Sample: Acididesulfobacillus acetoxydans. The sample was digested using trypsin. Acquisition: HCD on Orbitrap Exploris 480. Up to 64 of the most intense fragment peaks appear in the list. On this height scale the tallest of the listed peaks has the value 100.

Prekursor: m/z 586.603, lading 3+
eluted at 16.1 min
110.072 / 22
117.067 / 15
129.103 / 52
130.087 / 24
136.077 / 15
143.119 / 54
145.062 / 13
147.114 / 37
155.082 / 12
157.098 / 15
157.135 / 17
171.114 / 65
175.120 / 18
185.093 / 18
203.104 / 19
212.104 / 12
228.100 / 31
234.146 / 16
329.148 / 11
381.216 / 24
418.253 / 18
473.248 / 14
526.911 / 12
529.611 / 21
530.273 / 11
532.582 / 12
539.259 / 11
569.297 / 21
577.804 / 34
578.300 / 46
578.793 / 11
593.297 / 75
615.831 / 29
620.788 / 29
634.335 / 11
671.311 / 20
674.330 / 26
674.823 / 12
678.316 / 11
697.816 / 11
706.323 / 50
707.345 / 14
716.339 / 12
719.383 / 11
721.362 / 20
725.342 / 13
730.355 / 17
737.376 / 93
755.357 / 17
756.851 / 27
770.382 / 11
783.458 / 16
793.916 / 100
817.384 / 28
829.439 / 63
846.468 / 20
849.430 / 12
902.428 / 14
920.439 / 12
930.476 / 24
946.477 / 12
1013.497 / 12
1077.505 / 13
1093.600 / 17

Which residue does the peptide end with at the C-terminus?
Lysine [K].

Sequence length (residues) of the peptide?
16 residues.

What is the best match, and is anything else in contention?
GSTTGNYM[+15.9949]LSHPDFSK [0.99]

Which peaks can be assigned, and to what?
imm H at 110.07, a2 at 117.07, y1-H2O at 129.10, y1-NH3 at 130.09, imm Y at 136.08, b2 at 145.06, y1 at 147.11, b3-H2O at 228.10, y2 at 234.15, b4-H2O at 329.15, y3 at 381.22, y9++ at 539.26, y5 at 593.30, y10++ at 620.79, y12-NH3++ at 697.82, y12++ at 706.32, y6 at 730.36, y13++ at 756.85, y7 at 817.38, y8 at 930.48, y9 at 1077.51

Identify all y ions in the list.
y1, y2, y3, y5, y6, y7, y8, y9, y10, y12 and y13.